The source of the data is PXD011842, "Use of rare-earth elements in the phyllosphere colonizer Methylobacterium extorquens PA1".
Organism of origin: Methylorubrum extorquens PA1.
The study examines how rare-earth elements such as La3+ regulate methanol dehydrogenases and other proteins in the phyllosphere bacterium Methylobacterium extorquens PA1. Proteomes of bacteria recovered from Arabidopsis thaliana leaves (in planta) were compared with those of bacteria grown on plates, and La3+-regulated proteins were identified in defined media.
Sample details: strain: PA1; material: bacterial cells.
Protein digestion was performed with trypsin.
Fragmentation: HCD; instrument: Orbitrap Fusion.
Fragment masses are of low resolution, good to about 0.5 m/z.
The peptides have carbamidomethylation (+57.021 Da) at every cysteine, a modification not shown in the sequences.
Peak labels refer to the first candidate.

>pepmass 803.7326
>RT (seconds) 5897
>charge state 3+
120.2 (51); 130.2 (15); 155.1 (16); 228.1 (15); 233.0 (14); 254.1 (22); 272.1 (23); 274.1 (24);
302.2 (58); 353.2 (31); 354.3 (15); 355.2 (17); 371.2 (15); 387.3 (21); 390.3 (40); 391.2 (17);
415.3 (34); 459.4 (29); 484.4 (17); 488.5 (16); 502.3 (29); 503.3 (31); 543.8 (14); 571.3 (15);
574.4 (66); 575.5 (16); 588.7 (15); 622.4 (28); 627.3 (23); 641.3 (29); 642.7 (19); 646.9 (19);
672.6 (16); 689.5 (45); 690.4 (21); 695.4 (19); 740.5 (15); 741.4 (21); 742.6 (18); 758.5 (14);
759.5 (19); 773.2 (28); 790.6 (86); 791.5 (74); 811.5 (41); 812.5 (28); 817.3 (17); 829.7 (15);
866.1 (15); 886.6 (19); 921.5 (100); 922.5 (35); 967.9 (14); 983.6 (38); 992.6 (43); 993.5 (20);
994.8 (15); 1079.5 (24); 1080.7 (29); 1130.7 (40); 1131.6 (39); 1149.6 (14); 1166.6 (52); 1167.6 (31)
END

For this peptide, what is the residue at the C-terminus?
Residue: lysine (K).

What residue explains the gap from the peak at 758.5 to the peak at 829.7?
The gap equals 71.2 and corresponds to alanine (A), which has a residue mass of 71.0.

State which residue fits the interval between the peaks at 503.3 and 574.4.
Observed difference: 71.1. Matching residue: alanine (A). Residue mass: 71.0.

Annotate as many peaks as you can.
{"imm. F": 120.2, "y1-NH3": 130.2, "y3": 390.3, "y4": 503.3, "y5": 574.4, "y5 M+1": 575.5, "b12++": 622.4, "b6-H2O": 627.3, "y6": 689.5, "y6 M+1": 690.4, "b7-H2O": 740.5, "b7-NH3": 741.4, "b7": 758.5, "y7": 790.6, "b8-H2O": 811.5, "b8": 829.7, "y8": 921.5, "y8 M+1": 922.5, "b10": 983.6, "y9": 992.6, "y9 M+1": 993.5, "y10": 1079.5, "b11": 1130.7, "y11-NH3": 1149.6, "y11": 1166.6, "y11 M+1": 1167.6}

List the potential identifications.
#1 GITVNCIAPGFISSAMTDALNEK - 0.99

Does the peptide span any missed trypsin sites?
No missed sites.